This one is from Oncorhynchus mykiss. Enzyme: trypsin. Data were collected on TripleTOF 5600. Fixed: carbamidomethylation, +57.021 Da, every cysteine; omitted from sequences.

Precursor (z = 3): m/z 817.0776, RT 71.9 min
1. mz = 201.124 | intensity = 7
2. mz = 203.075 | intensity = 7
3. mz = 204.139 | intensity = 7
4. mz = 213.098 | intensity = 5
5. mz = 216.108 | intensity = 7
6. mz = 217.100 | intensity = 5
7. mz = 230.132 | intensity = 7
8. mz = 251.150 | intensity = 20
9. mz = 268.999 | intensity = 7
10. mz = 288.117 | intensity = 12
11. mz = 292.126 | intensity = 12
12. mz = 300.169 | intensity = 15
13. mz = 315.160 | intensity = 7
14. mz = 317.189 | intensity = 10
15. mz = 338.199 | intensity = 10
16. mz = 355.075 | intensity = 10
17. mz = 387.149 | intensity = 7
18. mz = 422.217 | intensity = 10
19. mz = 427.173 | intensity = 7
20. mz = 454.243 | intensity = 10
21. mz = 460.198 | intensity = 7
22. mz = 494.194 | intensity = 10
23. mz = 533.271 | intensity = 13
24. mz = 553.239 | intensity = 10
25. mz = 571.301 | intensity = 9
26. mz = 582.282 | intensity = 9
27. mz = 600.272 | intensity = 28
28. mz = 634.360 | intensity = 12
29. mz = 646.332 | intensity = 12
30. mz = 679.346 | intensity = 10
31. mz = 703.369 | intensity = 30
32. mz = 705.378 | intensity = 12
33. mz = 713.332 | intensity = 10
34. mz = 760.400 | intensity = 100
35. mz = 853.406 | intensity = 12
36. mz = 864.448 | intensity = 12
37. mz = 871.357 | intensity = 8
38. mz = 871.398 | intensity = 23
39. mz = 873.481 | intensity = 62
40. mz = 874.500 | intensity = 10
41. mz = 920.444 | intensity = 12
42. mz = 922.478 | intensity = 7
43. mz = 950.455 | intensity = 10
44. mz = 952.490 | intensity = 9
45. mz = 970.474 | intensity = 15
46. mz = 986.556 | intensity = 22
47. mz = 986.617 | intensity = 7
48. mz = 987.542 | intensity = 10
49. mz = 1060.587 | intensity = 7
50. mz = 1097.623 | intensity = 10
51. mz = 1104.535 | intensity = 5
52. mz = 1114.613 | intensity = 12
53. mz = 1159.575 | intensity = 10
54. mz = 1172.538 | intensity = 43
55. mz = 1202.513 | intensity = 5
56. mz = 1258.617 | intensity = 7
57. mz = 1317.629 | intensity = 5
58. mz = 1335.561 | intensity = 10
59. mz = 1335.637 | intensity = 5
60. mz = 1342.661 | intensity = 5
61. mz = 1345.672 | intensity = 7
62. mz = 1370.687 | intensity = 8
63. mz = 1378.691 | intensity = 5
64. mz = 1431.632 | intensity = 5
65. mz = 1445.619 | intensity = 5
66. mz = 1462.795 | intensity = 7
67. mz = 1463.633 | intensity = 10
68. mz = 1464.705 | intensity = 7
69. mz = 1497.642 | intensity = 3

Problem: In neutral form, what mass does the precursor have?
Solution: (m/z − 1.00728) × 3 = 2448.211 Da.

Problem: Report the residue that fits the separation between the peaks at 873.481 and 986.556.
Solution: The separation is 113.075, consistent with leucine or isoleucine (L/I) at residue mass 113.084.

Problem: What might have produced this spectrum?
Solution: HLSFDPSSVSDYQLLGGISEAAR
Confidence: 0.90

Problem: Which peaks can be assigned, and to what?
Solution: int. LS 201.124; b2 251.150; int. SEA 288.117; int. YQ 292.126; y3-NH3 300.169; y6-NH3^2 315.160; y3 317.189; int. DPSS 387.149; y5 533.271; b5 600.272; y7 703.369; y8 760.400; b8 871.398; y9 873.481; b18-NH3^2 950.455; b9 970.474; y10 986.556; y11 1114.613; b11 1172.538; b12 1335.561; b13-H2O 1445.619; b13 1463.633

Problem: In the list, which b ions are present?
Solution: b2, b5, b8, b9, b11, b12 and b13.

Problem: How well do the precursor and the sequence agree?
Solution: The error is +7.7 ppm, given a calculated m/z of 817.0713.